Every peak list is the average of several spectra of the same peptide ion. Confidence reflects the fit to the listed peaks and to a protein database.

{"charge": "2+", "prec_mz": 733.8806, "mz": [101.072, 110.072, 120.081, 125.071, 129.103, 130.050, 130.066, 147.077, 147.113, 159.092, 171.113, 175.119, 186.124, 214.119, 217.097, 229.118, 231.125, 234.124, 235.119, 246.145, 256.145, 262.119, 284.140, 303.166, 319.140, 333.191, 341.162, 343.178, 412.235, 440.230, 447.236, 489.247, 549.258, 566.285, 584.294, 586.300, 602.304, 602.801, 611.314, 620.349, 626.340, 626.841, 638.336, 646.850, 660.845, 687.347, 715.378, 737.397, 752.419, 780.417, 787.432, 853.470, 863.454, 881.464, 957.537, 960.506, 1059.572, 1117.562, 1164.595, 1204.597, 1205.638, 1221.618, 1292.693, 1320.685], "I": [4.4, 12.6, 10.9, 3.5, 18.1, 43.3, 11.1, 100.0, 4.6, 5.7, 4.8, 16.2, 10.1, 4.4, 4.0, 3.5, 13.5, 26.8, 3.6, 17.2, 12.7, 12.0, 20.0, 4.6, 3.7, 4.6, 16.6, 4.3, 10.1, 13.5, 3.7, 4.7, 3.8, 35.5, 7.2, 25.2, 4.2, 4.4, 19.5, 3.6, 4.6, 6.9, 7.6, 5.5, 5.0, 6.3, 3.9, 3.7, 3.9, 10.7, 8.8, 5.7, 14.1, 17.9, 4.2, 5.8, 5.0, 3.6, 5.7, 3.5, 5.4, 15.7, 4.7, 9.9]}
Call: NFGKHPVTPWGVQ
ID confidence: secure, 99%
PTMs: none | Molecular formula: C69H99N19O17 | Explained intensity: 79%
Assignments:
imm(Q)	101.072
imm(H)	110.072
imm(F)	120.081
y1-17	130.050
y1	147.077
imm(W)	159.092
int GK	186.124
y2-17	229.118
a2	234.124
int HP	235.119
y2	246.145
int PW-28	256.145
b2	262.119
int PW	284.140
y3	303.166
b3	319.140
int FGK	333.191
int PWG	341.162
int WGV	343.178
int PWGV	440.230
b4	447.236
y4	489.247
b5-18	566.285
b5	584.294
y5	586.300
b11-18(2+)	602.304
b11-17(2+)	602.801
b11(2+)	611.314
int PVTPWG	638.336
b12(2+)	660.845
y6	687.347
a7	752.419
b7	780.417
a8	853.470
b8-18	863.454
b8	881.464
b9-18	960.506
b10	1164.595
b11-17	1204.597
y11	1205.638
b11	1221.618
a12	1292.693
b12	1320.685

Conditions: Species sampled: Escherichia coli. Fragment ions were generated by HCD.